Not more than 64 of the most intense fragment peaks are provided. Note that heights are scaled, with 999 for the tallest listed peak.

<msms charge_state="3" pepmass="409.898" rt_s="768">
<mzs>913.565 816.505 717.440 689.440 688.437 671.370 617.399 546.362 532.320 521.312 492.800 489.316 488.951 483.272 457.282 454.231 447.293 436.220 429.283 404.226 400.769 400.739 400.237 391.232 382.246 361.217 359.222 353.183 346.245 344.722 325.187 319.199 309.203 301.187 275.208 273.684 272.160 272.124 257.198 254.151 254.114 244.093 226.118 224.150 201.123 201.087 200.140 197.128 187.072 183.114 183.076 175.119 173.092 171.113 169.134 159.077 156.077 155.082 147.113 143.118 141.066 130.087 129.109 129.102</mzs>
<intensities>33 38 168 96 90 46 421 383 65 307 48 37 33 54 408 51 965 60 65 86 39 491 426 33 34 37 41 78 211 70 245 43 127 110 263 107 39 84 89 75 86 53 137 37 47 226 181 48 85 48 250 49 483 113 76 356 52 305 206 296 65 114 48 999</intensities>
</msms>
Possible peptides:
* DAGAPVGKKGRTA	confident, 99%
Formula: C51H90N18O17
Matched intensity: 25%
Bonds covered: 7 of 12
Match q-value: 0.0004
Protein match: Set1/Ash2 histone methyltransferase complex subunit ASH2 isoform X1 (LOC113500636, A0A7E5W9X6)
Measured neutral mass: 1226.672 Da
Peak annotations: 159.077: a2 | 173.092: y2-H2O | 187.072: b2 | 226.118: GAP internal | 244.093: b3 | 254.151: PVG internal | 325.187: GAPV internal | 359.222: y7++ | 382.246: PVGK internal | 404.226: y4 | 457.282: y9++ | 492.800: y10++ | 521.312: y11++ | 532.320: y5 | 717.440: y7 | 816.505: y8 | 913.565: y9

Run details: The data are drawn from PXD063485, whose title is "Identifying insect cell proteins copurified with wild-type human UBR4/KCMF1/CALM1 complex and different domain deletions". Sample organism: Trichoplusia ni. Recorded for this sample: strain: High Five cells; material: purified recombinant human UBR4/KCMF1/CALM1 complex with copurified insect proteins; extract: HisTrap affinity and size-exclusion purification. Proteins were proteolysed with Asp-N. Fragmentation by HCD; spectra measured on Orbitrap Exploris 480.